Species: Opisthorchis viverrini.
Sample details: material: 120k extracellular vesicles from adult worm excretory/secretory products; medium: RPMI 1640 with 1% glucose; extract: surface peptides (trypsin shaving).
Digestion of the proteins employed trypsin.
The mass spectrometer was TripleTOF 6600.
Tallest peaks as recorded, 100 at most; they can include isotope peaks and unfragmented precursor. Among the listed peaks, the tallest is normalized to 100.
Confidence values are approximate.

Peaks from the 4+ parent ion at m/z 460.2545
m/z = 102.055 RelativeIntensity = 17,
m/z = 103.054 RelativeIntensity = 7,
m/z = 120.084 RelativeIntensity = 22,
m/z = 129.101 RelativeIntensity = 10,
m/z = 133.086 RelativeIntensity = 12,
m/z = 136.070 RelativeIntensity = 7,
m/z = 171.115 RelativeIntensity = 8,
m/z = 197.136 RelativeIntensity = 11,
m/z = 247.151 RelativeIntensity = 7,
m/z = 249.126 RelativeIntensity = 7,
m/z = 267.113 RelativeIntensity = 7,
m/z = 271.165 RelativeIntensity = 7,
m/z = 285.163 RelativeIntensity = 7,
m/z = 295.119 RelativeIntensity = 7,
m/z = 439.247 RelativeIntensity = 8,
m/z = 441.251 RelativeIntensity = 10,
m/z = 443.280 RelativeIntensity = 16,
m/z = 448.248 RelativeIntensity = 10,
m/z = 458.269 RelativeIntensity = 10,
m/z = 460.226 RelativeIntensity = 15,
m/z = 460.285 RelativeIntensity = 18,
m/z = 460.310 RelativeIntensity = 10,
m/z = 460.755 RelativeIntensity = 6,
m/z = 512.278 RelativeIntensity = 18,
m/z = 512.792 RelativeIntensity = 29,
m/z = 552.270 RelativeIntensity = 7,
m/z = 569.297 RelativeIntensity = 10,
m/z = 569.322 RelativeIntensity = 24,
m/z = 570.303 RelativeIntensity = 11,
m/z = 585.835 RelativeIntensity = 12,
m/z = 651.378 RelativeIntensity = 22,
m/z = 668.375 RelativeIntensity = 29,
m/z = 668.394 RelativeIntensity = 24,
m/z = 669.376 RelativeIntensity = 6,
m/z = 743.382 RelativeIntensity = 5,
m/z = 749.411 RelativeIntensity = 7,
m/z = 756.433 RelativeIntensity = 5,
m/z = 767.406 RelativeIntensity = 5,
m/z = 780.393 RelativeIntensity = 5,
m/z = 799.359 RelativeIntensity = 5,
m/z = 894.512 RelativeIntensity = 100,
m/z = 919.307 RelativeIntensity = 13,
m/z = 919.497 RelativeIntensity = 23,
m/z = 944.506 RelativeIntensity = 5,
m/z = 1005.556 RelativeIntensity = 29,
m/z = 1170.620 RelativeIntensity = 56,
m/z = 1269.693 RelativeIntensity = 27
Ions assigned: y8 (894.512); y9(2+) (512.278); y10 (1170.620); y11 (1269.693); b4 (441.251); b6 (668.375); b8 (944.506); y1-H2O (129.101); y8-NH3(2+) (439.247); y9-H2O (1005.556); precursor(2+) (919.497); immonium E (102.055); immonium F (120.084); b6 isotope (669.376)
Peptide call: MPVLQVFEPGRPDKPK 90%
Modified residues: none
Chemical formula: C84H136N22O22S
Error: -1.7 ppm
Matched intensity: 50%
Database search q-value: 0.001